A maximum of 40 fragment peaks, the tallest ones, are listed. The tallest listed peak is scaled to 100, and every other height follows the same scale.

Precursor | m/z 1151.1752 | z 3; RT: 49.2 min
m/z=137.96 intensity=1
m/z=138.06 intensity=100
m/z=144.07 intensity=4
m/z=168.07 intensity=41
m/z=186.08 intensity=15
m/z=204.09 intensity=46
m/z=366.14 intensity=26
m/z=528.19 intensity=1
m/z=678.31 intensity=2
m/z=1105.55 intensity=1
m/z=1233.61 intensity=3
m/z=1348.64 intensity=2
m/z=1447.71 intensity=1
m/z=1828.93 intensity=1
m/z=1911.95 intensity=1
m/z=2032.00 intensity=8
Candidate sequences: no peptide assigned

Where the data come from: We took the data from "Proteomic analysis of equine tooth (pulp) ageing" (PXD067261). The material is from Equus caballus. Label-free proteomics of horse cheek tooth dental pulp to characterise protein changes with ageing and dental disease. Teeth came from mature adult, old healthy and diseased (apical infection) horses, with old healthy teeth as age-matched controls for disease. Sample conditions: material: dental pulp of cheek tooth; extract: guanidine hydrochloride extract. The sample was digested using trypsin. For these measurements the instrument was Q Exactive HF.